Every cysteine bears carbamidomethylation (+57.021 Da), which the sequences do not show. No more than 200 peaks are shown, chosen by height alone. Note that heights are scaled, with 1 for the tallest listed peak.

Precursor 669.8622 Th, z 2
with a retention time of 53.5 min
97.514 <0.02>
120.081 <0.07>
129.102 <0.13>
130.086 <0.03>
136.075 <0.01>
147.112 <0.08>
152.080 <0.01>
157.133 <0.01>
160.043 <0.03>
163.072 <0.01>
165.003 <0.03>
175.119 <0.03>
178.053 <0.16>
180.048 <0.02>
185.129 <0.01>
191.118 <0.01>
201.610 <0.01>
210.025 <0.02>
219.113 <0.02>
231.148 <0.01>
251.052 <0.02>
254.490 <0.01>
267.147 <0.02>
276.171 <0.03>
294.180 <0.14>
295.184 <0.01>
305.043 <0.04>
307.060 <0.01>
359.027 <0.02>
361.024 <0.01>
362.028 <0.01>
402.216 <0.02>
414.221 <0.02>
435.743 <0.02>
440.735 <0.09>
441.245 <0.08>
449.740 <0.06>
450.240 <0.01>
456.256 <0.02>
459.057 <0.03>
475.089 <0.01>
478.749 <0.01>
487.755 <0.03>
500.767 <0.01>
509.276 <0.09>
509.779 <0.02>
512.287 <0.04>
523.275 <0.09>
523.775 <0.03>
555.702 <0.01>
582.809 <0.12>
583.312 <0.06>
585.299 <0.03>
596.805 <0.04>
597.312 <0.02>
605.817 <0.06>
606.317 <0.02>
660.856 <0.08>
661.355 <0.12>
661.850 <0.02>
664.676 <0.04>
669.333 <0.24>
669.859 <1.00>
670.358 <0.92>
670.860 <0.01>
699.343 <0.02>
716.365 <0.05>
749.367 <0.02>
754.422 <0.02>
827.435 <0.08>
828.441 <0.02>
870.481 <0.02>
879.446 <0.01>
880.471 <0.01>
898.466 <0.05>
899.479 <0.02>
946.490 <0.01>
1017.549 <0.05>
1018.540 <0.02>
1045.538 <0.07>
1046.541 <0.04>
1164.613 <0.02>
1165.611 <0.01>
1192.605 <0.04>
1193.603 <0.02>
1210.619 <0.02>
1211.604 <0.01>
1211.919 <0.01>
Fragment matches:
669.859,p(2+)
670.358,p(2+) M+1
294.180,y2
129.102,y1-H2O
661.355,p-NH3(2+)
523.275,b10(2+)
440.735,b9-H2O(2+)
147.112,y1
660.856,p-H2O(2+)
827.435,b8
441.245,y3
120.081,imm(F)
1045.538,b10
449.740,b9(2+)
898.466,b9
1017.549,a10
596.805,b11(2+)
1046.541,b10 M+1
512.287,y4
1192.605,b11
130.086,y1-NH3
585.299,b5
523.775,b10(2+) M+1
276.171,y2-H2O
1193.603,b11 M+1
1164.613,a11
870.481,a9
597.312,b11(2+) M+1
828.441,b8 M+1
414.221,b8(2+)
219.113,internal AF
456.256,b4
699.343,b7
754.422,y7
157.133,a2
670.860,p(2+) M+2
880.471,b9-H2O
295.184,y2 M+1
191.118,internal AF-CO
1165.611,a11 M+1
450.240,b9(2+) M+1
185.129,b2
Match: IARDEGGKAFFK
Reliability: 0.99
Alternatives: none
Formula: C61H95N17O17
Precursor mass error: +0.5 ppm
Share of listed intensity explained: 71%
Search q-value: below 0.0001
From protein: ADP/ATP translocase 2 (SLC25A5, P05141)
Protein's organism: Homo sapiens

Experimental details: Species in the dataset: Homo sapiens and Mus musculus. Protease for the digest: trypsin. The spectra were recorded on Q Exactive.